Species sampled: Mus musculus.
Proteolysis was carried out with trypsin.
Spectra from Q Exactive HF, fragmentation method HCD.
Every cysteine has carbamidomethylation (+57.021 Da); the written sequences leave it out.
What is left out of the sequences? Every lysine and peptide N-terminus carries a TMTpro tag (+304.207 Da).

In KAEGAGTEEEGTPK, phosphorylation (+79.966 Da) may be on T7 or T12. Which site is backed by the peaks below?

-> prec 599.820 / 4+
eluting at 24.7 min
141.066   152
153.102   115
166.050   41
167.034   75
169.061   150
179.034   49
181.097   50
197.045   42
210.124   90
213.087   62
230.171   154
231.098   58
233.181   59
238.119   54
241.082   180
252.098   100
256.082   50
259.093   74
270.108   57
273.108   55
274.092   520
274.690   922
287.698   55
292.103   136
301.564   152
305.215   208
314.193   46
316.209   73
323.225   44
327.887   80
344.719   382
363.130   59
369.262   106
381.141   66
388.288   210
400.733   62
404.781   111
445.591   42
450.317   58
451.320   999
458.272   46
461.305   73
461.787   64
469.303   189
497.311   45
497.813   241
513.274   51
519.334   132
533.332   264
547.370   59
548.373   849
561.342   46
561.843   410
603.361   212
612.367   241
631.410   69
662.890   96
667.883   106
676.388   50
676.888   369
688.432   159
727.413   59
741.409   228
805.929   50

Modification site T12, peptide KAEGAGTEEEGT[+79.9663]PK. Checked against b7++ at 612.367, b8++ at 676.888 and b9++ at 741.409: T12 fits, no fit for T7.

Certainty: 99%
Fragment matches:
y1 451.320
y2 548.373
y2++ 274.690
b1++ 369.262
b2++ 404.781
b3++ 469.303
b4++ 497.813
b5++ 533.332
b6++ 561.843
b7++ 612.367
b8++ 676.888
b9++ 741.409
b10++ 805.929
y3-H3PO4 631.410
y3-H3PO4++ 316.209
y4-H3PO4 688.432
y4-H3PO4++ 344.719
b7-H2O++ 603.361
b8-H2O++ 667.883
internal TE-H2O 213.087
internal TE 231.098
internal EE-H2O 241.082
internal EE 259.093
whole tag 305.215